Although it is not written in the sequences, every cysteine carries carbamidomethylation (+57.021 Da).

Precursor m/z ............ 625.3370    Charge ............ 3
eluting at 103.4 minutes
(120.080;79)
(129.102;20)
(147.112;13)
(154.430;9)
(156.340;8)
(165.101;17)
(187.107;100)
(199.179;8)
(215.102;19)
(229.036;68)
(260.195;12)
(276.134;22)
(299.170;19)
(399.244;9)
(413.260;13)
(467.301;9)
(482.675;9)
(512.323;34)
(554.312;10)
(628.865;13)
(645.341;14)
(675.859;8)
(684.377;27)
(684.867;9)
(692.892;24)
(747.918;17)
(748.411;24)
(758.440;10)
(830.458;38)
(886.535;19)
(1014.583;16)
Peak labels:
120.080	Imm-F
129.102	y1-18
147.112	y1
187.107	a2
215.102	b2
260.195	y2
276.134	internal-FQ
628.865	y10^2
684.377	y11-17^2
692.892	y11^2
747.918	y12-18^2
748.411	y12-17^2
758.440	y6
830.458	y13^2
886.535	y7
1014.583	y8
Plausible peptides:
  DVFQQEIQKLEQQLK (99%)
Formula: C83H136N22O27; Precursor error: -2.9 ppm; Intensity explained: 65%; Bond coverage: 8 of 14; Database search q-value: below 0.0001; Observed mass: 1872.989 Da; Residues the ladder does not order: D1-V2, F3-Q4, E6-I7, L10-Q13

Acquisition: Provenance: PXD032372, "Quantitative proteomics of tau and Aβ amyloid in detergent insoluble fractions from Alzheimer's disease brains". Organism(s): Homo sapiens. The sample: material: frontal cortex; clinical group: Alzheimer's disease. Cleaved with trypsin. MS/MS on Orbitrap Eclipse, fragmentation by HCD.